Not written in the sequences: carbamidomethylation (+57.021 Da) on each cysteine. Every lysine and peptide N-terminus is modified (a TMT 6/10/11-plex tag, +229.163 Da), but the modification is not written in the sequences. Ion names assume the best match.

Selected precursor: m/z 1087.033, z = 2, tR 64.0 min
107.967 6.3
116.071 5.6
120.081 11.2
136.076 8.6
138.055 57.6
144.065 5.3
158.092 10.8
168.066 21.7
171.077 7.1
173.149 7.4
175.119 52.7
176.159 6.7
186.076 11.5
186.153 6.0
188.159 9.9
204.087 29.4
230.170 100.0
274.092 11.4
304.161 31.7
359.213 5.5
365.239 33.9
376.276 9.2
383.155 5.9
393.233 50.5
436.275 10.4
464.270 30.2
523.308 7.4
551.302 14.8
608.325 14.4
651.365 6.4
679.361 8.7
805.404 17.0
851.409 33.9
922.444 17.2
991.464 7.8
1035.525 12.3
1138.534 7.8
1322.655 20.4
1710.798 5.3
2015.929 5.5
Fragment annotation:
- 175.119: y1 +R
- 304.161: y2 +E
- 805.404: y7
- 991.464: y9 +GE
- 1138.534: y10 +F
- 1322.655: y12 +AL
- 393.233: b1 +Y
- 464.270: b2 +A
- 551.302: b3 +S
- 608.325: b4 +G
- 679.361: b5 +A
- 851.409: b7 +GD
- 922.444: b8 +A
- 1035.525: b9 +L
- 158.092: y1-NH3
- 365.239: a1
- 436.275: a2
- 523.308: a3
- 651.365: a5
- 120.081: imm. F
- 136.076: imm. Y
- 230.170: tag ion
Interpretation: YASGAGDALFGEGTTLEER (firm)
Calculated monoisotopic mass: 2172.0538 Da
Intensity explained: 70%
Bond coverage: 12 of 18
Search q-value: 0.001
Taxon: Homo sapiens
Neutral mass: 2172.051 Da
Peptide ends: one end was not made by the enzyme
Order not shown by the fragments: G6-D7, G11-E12, G13-E17

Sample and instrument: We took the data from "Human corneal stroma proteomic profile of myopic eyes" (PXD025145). In terms of species, the sample is from Homo sapiens. The sample: run type: fraction series; material: corneal stroma tissue (surgical lenticule); clinical group: myopia; tmt channels: low myopia (3 pools) and high myopia (3 pools); fraction: fraction 2. Digestion enzyme: trypsin. Spectra from Q Exactive, fragmentation method HCD.